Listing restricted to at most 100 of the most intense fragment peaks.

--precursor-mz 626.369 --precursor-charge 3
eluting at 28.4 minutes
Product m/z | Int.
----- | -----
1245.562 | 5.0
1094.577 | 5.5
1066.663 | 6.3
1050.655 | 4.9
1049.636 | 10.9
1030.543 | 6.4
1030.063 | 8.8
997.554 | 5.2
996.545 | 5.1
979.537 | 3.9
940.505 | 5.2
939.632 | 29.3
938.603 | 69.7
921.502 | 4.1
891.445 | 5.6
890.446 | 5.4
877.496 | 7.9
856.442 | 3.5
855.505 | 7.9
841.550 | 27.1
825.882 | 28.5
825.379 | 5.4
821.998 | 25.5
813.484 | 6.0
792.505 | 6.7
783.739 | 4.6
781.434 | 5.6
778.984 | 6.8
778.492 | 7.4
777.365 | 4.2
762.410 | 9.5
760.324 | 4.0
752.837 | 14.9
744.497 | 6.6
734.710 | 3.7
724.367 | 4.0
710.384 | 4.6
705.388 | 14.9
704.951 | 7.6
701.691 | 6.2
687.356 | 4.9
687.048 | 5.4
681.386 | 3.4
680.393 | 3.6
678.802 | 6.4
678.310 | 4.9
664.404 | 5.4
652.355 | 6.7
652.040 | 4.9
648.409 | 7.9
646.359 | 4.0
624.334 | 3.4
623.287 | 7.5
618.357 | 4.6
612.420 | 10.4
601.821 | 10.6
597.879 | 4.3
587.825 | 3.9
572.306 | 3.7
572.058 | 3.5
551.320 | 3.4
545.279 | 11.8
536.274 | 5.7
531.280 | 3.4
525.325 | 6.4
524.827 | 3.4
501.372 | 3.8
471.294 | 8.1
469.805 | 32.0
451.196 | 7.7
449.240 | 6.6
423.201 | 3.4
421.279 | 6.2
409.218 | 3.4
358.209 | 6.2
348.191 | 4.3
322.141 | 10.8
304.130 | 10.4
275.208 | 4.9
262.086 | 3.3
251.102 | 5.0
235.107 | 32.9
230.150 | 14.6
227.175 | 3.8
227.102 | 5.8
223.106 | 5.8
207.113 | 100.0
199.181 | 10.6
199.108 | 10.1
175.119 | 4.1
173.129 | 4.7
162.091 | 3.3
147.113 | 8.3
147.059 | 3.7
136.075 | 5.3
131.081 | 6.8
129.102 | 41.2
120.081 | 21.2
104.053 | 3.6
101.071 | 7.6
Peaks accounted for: {"y1 +K": 147.11, "y2 +K": 275.21, "y4 +LL": 501.37, "y7 +GSV": 744.50, "y8 +P": 841.55, "y8 2+": 421.28, "y9 +P": 938.60, "y9 2+": 469.81, "y10 +Q": 1066.66, "y11 2+ +K": 597.88, "y12 2+ +T": 648.41, "y13 2+ +I": 704.95, "y15 2+ +SF": 822.00, "b2 +SF": 235.11, "b3 +S": 322.14, "y1-H2O": 129.10, "y10-NH3": 1049.64, "y10-H2O 2+": 524.83, "y10-NH3 2+": 525.33, "y15-NH3 2+": 813.48, "b3-H2O": 304.13, "b4-H2O": 451.20, "a2": 207.11, "internal-LL-CO": 199.18, "internal-LL": 227.18, "internal-TK": 230.15, "internal-SFI": 348.19, "internal-TKQ": 358.21, "internal-SFIT": 449.24, "internal-ITKQ": 471.29, "internal-PPGSVL": 551.32, "immonium Q": 101.07, "immonium F": 120.08}
Sequences that fit:
1) SFSFITKQPPGSVLLKK 0.99
Chemical formula: C89H145N21O23
Matched intensity: 55%
Backbone bonds with an ion: 12 of 16
Observed mass: 1876.085 Da
Stretches of unproven order: S1-F2, G11-V13

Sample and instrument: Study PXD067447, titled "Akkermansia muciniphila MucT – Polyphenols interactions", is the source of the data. Sampled organism(s): Akkermansia muciniphila ATCC BAA-835. The proteins had been digested by trypsin. Measured on Orbitrap Exploris 480 (HCD).